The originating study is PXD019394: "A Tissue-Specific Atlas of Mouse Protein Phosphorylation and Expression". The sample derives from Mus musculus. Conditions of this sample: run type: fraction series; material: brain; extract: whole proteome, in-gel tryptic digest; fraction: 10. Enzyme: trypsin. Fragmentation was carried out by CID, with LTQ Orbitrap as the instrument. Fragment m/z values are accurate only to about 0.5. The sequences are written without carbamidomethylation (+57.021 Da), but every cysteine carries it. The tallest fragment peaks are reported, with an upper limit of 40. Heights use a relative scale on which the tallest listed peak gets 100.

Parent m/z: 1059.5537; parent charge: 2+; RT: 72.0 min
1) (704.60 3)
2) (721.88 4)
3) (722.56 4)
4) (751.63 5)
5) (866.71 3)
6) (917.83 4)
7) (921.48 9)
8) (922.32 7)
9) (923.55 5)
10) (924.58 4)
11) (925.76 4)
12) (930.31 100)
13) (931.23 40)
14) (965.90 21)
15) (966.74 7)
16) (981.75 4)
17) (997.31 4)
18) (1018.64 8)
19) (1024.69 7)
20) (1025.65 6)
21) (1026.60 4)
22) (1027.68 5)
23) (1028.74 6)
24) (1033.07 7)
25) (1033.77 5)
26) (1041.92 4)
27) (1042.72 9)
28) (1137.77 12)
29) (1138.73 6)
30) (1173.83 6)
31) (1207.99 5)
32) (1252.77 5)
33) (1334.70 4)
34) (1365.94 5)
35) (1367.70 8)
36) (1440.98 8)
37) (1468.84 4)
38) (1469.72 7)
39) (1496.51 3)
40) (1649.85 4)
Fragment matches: y(6) 751.63 | y(17)-H2O 2+ or y(17)-NH3 2+ 921.48 | y(17) 2+ 930.31 | y(18) 2+ 965.90 | b(10) 981.75 | y(9) 1024.69 | y(9) 13C 1025.65 | y(10) 1137.77 | y(10) 13C 1138.73 | y(12) 1365.94 | b(14) 1367.70
Peptide: STAPGPLELDLTGDLESFKK, 90%
Elemental formula: C94H152N22O33
Theoretical neutral mass: 2117.0892 Da
Error: +1.7 ppm
Bonds covered: 6 of 19
Taxon: Mus musculus
Measured neutral mass: 2117.093 Da
Cleavage: one end was not made by the enzyme
Order not fixed by the main ion series: S1-T2, P4-E8, L9-D10, T12-D14, L15-K20